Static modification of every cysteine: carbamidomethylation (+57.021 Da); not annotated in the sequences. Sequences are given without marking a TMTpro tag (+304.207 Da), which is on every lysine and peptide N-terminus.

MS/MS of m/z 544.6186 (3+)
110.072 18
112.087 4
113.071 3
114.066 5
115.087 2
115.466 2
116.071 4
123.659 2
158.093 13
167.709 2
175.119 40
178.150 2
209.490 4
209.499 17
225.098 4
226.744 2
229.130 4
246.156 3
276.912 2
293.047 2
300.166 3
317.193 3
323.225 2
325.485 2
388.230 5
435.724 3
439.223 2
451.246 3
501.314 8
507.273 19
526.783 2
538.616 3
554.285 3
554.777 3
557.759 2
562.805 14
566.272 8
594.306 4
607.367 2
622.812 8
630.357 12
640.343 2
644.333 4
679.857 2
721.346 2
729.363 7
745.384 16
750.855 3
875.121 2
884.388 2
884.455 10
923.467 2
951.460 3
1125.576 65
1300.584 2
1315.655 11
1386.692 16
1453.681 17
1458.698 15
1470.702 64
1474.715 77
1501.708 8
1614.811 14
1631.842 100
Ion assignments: 110.072 is immonium H, 112.087 is immonium R-NH3, 158.093 is y1-NH3, 175.119 is y1, 225.098 is int SH, 229.130 is y2-NH3, 246.156 is y2, 300.166 is y3-NH3, 317.193 is y3, 388.230 is y4, 435.724 is b5-NH3 2+, 451.246 is y8 2+, 501.314 is y5, 507.273 is b2, 538.616 is prec-H2O 3+, 554.285 is y10-H2O 2+, 554.777 is y10-NH3 2+, 557.759 is b7-NH3 2+, 566.272 is b7 2+, 594.306 is b3, 622.812 is b8 2+, 630.357 is y6, 729.363 is b11 2+, 745.384 is y7, 884.455 is y8-NH3, 1125.576 is y10, 1315.655 is b9, 1386.692 is b10, 1631.842 is prec
Ranked matches:
1) SN[+0.9840]SHRDEIAAAR, probability 0.99
Chemical formula: C60[13C]7H111N21[15N]2O24
Calculated mass: 1630.8348 Da
Source protein: Catenin alpha-3-like (LOC103049537, A0A9F2WLE7)
Position in protein: 35-46
Organism: Python bivittatus

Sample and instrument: The sample comes from Python bivittatus. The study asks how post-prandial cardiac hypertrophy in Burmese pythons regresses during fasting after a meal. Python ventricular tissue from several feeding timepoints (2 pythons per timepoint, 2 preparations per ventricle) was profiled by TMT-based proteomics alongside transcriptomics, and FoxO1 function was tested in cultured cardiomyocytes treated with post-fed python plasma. Recorded for this sample: material: heart ventricle tissue; mixed: pooled feeding timepoints (TMT multiplex). Digestion: trypsin. The instrument in this experiment was Q Exactive HF-X. Charge deconvolution was applied to those fragments whose charge was readable.